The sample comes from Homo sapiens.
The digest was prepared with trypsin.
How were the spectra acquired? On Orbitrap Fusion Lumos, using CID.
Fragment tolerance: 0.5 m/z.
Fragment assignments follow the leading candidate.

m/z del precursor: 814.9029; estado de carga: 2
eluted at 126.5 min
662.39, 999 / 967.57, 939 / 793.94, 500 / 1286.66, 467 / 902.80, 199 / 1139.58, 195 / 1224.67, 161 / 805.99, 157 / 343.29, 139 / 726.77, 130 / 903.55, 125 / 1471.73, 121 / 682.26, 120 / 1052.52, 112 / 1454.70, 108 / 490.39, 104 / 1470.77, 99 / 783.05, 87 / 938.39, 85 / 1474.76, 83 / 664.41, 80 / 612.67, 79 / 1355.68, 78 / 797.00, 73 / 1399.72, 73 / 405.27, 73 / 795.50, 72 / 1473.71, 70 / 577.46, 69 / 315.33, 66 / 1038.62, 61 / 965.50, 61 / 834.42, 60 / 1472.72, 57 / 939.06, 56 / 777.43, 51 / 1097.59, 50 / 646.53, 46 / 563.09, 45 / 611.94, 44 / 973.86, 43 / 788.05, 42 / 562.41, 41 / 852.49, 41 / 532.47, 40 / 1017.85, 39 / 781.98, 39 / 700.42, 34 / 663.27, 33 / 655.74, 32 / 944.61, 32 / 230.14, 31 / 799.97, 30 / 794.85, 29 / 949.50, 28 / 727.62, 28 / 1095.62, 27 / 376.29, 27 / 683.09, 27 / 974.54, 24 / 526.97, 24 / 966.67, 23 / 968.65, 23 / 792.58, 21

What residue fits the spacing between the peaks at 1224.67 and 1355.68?
Delta = 131.01; match: methionine (M) (residue mass 131.04).

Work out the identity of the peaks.
y(3) +MVR 405.27
y(6) +AGE 662.39
y(9) +MGD 965.50
y(10) +S 1052.52
y(10)^2 526.97
y(11) +S 1139.58
y(12) +F 1286.66
b(1) +(+229.16)-I 343.29
b(2) +F 490.39
b(3) +S 577.46
b(4) +S 664.41
b(5) +M 795.50
b(6) +G 852.49
b(7) +D 967.57
b(8) +A 1038.62
b(9) +G 1095.62
b(10) +E 1224.67
b(11) +M 1355.68
b(12) +V 1454.70
b(4)-H2O 646.53
b(7)-H2O 949.50
a(1) 315.33
prec-H2O^2 805.99
y(6) iso1 663.27
y(9) iso1 966.67
b(7) iso1 968.65

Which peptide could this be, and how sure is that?
(+229.16)-IFSSMGDAGEMVR 0.99